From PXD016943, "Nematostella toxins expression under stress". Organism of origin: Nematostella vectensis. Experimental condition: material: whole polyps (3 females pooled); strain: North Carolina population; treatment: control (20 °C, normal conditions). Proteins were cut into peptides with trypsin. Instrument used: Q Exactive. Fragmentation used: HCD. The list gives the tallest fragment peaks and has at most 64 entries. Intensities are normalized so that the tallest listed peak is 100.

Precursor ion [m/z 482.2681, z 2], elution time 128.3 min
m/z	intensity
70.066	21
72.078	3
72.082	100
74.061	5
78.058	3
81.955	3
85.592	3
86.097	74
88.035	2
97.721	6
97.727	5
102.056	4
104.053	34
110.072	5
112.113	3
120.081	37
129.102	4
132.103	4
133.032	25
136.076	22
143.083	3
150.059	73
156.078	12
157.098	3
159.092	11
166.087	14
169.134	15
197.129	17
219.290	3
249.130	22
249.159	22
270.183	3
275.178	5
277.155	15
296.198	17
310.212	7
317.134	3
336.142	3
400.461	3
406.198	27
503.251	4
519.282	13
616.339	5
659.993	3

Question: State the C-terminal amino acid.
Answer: That is methionine (M).

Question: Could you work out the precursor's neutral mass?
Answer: Neutral mass = 2 × (m/z − 1.00728) = 962.522 Da.

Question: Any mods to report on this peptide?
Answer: No reportable modification.

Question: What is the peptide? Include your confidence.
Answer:
1. LYELPVVM	98%

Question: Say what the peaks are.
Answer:
y1 +M 150.059
y2 +V 249.130
b2 +LY 277.155
b3 +E 406.198
b4 +L 519.282
b5 +P 616.339
a2 249.159
int PV-CO 169.134
int PV 197.129
int PVV 296.198
int LPV 310.212
int YELP 503.251
P immonium 70.066
V immonium 72.082
L/I immonium 86.097
E immonium 102.056
M immonium 104.053
Y immonium 136.076

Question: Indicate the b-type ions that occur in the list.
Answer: b2, b3, b4 and b5.

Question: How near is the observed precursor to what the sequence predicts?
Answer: Compared with the calculated m/z (482.2646), the error amounts to +7.2 ppm.